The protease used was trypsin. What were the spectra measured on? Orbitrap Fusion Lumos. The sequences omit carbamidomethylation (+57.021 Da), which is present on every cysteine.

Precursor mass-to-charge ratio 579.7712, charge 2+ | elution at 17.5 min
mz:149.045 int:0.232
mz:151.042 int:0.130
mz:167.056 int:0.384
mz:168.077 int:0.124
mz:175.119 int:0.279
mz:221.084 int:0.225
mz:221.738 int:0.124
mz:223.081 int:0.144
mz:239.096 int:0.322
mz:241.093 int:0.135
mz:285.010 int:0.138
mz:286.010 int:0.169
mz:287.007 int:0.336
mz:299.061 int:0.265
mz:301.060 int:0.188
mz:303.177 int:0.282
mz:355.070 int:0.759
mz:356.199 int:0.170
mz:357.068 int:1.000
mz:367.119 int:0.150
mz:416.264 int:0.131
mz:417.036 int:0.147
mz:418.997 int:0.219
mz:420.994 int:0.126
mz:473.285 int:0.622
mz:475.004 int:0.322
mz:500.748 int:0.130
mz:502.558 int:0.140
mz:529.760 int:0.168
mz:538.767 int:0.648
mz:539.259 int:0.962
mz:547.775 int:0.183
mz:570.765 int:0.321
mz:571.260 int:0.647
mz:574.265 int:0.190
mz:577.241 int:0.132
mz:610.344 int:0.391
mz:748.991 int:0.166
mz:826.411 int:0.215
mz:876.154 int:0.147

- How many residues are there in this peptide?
  10 amino acid residues.

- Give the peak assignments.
  175.119 y1 +R
303.177 y2 +Q
416.264 y3 +I
473.285 y4 +G
610.344 y5 +H
356.199 y6 2+ +T
826.411 y7 +D
168.077 b2-H2O
547.775 parent-CH4SO 2+
570.765 parent-H2O 2+
571.260 parent-NH3 2+

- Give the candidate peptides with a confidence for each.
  {"QGM(+15.99)DTHGIQR": 0.99}

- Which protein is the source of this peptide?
  Malate dehydrogenase, putative (EHI_092450, C4LV07), residues 45 to 54.

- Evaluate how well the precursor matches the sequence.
  m/z (calc) = 579.7697; error = +2.7 ppm.